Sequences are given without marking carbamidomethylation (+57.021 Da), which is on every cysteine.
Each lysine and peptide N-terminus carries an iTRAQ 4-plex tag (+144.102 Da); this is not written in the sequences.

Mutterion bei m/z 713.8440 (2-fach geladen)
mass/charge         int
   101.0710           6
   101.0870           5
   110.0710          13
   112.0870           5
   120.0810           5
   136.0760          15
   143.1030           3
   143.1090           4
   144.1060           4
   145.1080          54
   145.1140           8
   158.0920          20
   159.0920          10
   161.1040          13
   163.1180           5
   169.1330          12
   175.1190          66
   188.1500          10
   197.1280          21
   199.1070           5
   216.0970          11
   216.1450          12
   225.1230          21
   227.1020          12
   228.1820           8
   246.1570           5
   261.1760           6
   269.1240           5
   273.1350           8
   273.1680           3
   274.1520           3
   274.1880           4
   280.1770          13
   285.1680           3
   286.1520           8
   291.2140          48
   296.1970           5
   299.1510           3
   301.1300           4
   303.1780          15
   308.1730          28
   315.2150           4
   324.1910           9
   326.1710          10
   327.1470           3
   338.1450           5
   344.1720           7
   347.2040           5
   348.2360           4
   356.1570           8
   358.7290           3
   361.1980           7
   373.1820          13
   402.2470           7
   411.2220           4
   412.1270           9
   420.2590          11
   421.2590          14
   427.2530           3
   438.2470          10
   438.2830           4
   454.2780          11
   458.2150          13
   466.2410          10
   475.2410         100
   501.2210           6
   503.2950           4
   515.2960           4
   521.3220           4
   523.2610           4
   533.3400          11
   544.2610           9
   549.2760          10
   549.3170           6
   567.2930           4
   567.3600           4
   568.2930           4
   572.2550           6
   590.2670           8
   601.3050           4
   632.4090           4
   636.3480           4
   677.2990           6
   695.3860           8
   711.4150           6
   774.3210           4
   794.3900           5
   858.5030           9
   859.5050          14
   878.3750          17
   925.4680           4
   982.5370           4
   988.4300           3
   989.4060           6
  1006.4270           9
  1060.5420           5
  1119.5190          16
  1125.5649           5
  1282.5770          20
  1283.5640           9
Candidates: {"YLQSNSN[Deamidated]NWR": "very strong"}
Elemental formula: C59[13C]3H91N18[15N]O20; Monoisotopic mass: 1425.6759 Da; From protein: E3 ubiquitin-protein ligase HUWE1 (Huwe1, Q7TMY8); Protein positions: 1609-1618; Organism: Mus musculus; Stretches of unproven order: none
Assigned peaks: 175.1190 is y1+, 361.1980 is y2+, 475.2410 is y3+, 590.2670 is y4+, 677.2990 is y5+, 878.3750 is y7+, 1006.4270 is y8+, 1119.5190 is y9+, 308.1730 is b1+, 421.2590 is b2+, 549.3170 is b3+, 636.3480 is b4+, 158.0920 is y1-NH3+, 344.1720 is y2-NH3+, 458.2150 is y3-NH3+, 572.2550 is y4-H2O+, 774.3210 is y6-NH3+, 988.4300 is y8-H2O+, 989.4060 is y8-NH3+, 280.1770 is a1+, 521.3220 is a3+, 101.0710 is imm Q, 112.0870 is imm R-NH3, 136.0760 is imm Y, 159.0920 is imm W, 145.1080 is cleaved tag

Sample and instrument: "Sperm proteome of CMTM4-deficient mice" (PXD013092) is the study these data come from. organism=Mus musculus. Conditions of this sample: material: sperm; itraq mix: Cmtm4 knockout and wild type. The enzyme used for digestion was trypsin. Instrument = Q Exactive.